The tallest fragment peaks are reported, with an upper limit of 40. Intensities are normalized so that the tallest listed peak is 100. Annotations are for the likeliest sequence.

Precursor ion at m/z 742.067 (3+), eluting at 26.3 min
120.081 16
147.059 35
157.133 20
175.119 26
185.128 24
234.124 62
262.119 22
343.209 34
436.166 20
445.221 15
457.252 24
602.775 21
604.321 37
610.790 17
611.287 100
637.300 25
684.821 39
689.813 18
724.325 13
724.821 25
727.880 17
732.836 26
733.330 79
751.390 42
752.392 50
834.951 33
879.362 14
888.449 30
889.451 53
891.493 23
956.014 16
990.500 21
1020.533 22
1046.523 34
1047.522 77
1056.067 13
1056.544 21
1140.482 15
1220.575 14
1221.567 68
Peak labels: 727.880: y13++, 834.951: y15++, 891.493: y16++, 956.014: y17++, 1020.533: y18++, 185.128: b2, 157.133: a2
Best candidate: LAEEITISVHSKQDLDNAIK
Confidence: highly likely
Modifications: none
Formula: C96H162N26O34
Intensity explained: 12%
Cleavages seen: 5 of 19
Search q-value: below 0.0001
From protein: Tyrosine--tRNA ligase (tyrS, F0RE61)
Protein positions: 302-321
Neutral mass: 2223.179 Da

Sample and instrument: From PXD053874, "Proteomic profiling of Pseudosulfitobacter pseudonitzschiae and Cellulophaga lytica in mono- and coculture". Species listed for the study: Cellulophaga lytica and Pseudosulfitobacter pseudonitzschiae. Experimental condition: material: cells from agar colonies; medium: RMAR agar (1.2% agar). Protease used: trypsin. Setup: Orbitrap Exploris 480, HCD.